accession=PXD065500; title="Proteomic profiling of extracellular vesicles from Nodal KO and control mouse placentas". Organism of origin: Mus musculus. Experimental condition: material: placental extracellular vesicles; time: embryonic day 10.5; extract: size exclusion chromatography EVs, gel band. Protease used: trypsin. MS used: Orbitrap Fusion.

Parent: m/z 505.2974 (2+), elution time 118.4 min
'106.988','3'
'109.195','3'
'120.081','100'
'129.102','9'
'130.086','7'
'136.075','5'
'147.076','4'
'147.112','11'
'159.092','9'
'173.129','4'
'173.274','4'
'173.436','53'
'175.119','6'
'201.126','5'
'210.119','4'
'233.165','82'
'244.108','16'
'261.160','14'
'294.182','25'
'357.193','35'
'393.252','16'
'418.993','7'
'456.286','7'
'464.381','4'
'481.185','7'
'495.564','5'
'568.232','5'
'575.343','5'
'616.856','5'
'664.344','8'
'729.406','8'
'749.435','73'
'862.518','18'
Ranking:
1. FLGWLVFK [almost certain]
Calculated mass: 1008.5797 Da; Error: +0.6 ppm; Explained intensity: 73%; Residues whose order the peaks leave open: G3-L5
Peak identities: 120.081 -> Imm-F, 129.102 -> y1-18, 130.086 -> y1-17, 147.112 -> y1, 159.092 -> Imm-W, 233.165 -> a2, 244.108 -> int. GW, 261.160 -> b2, 294.182 -> y2, 357.193 -> int. LGW, 393.252 -> y3, 749.435 -> y6, 862.518 -> y7